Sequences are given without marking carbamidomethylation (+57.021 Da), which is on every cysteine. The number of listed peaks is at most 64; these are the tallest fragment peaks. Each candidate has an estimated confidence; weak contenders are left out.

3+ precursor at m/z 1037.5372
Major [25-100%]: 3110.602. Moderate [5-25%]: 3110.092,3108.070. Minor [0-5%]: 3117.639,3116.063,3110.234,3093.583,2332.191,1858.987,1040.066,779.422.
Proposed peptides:
  PIFLGNHPNSAIILHYAWHGQGQSPSIR | uncertain, 60%
  something unlisted | uncertain, 40%
Fragment matches:
y21: 2332.191
b7: 779.422
b17: 1858.987
precursor: 3110.602

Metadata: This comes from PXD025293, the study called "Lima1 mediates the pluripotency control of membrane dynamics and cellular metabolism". Taxonomy: Mus musculus. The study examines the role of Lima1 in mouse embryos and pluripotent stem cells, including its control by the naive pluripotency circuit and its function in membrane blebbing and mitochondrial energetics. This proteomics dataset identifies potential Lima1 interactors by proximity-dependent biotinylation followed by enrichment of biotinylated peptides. The sample: treatment: proximity-dependent biotinylation of Lima1 interactors; extract: anti-biotin antibody enrichment of biotinylated peptides. Proteins were subjected to digestion with trypsin. Mass spectrometer: timsTOF Pro. Fragment m/z values are singly charged equivalents where a charge could be assigned, and as recorded otherwise.